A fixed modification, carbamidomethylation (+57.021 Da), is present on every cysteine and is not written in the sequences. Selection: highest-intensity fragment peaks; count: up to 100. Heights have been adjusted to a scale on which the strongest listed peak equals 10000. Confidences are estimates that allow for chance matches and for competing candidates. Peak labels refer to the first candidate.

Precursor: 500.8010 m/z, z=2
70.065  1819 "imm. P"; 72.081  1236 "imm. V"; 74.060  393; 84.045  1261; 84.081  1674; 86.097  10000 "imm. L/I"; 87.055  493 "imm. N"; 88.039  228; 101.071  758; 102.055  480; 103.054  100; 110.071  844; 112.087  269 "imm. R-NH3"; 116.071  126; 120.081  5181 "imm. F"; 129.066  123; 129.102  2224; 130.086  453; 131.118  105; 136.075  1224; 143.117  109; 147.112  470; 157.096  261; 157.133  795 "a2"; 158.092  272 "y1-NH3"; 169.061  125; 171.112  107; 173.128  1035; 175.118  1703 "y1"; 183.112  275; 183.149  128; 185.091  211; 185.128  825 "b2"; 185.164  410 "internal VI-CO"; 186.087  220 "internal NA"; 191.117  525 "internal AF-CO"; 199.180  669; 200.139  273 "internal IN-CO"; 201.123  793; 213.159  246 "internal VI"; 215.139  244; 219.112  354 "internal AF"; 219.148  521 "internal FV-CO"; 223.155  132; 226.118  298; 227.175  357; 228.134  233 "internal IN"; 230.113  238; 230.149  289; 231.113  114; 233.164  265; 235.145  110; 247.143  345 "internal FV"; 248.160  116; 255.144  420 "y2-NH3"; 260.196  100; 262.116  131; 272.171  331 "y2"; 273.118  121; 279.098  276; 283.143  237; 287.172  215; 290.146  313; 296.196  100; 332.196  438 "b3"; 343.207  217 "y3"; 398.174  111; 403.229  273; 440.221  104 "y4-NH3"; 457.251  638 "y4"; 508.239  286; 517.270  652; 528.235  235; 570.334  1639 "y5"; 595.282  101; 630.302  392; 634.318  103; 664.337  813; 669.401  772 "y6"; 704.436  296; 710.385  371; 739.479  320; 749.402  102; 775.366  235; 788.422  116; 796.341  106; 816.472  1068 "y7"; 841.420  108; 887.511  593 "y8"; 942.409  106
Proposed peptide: IAFVINAPR
Posterior probability: 0.99
Modifications: none; Chemical formula: C47H77N13O11; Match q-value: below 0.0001; Neutral mass: 999.587 Da

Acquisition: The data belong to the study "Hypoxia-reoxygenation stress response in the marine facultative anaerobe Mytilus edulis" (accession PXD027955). The origin of the sample is Mytilus edulis. Conditions of this sample: material: digestive gland mitochondria; extract: phosphoprotein enrichment; treatment: hypoxia-reoxygenation (10 min anoxia, 15 min reoxygenation). enzyme=trypsin. Acquired on Q Exactive.